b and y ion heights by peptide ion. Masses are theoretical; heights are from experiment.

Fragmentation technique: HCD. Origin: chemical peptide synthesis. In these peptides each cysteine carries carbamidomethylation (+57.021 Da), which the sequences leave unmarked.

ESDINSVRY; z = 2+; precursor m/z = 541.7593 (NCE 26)
182.081[50] y1|217.082[50] b2|332.109[130] b3
338.182[180] y2|376.208[30] y6^2|437.251[120] y3
445.193[20] b4|451.222[30] b8^2|477.238[10] y8^2
524.283[390] y4|638.326[1000] y5|751.410[140] y6
866.437[210] y7|901.437[10] b8|953.469[50] y8

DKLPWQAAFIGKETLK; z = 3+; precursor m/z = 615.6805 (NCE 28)
147.113[50] y1|244.129[240] b2|260.197[30] y2
338.205[20] y6^2|357.213[290] b3|361.245[20] y3
384.706[30] b6^2|394.747[30] y7^2|420.224[40] b7^2
455.743[30] b8^2|468.282[30] y8^2|490.287[20] y4
503.800[20] y9^2|539.319[20] y10^2|603.348[20] y11^2
618.382[20] y5|640.345[20] b5|675.404[120] y6
696.388[60] y12^2|744.914[1000] y13^2|768.404[10] b6
788.488[60] y7|801.456[290] y14^2|839.441[20] b7
910.478[30] b8|935.556[60] y8|1006.593[30] y9
1057.547[20] b9|1077.630[40] y10|1205.689[20] y11

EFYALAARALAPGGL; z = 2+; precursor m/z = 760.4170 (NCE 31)
132.102[20] y1|189.123[30] y2|246.145[50] y3
277.118[110] b2|343.198[1000] y4|414.235[290] y5
440.182[60] b3|511.219[40] b4|624.303[10] b5
754.457[40] y8|825.494[110] y9|896.531[210] y10
922.478[30] b8|993.515[40] b9|1009.615[120] y11
1080.652[100] y12|1106.599[220] b10|1177.636[590] b11
1243.716[50] y13

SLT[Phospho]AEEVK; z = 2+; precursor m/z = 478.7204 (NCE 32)
147.113[540] y1|201.123[710] b2|246.181[910] y2
288.155[40] y5^2|375.224[270] y3|382.137[120] b3
435.204[40] y7^2|504.266[490] y4|575.304[1000] y5
756.318[220] y6

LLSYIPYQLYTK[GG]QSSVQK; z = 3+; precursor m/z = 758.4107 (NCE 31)
147.113[40] y1|227.175[310] b2|275.171[80] y2
314.207[90] b3|374.240[30] y3|461.272[50] y4
477.271[80] b4|510.278[30] y8^2|548.304[100] y5
591.809[30] y9^2|676.362[130] y6|712.381[40] y11^2
793.912[40] y12^2|842.439[1000] y13^2|898.981[190] y14^2
918.500[110] y7|1019.548[230] y8|1024.028[70] y16^2
1182.611[240] y9|1295.695[160] y10|1423.754[50] y11
1683.870[130] y13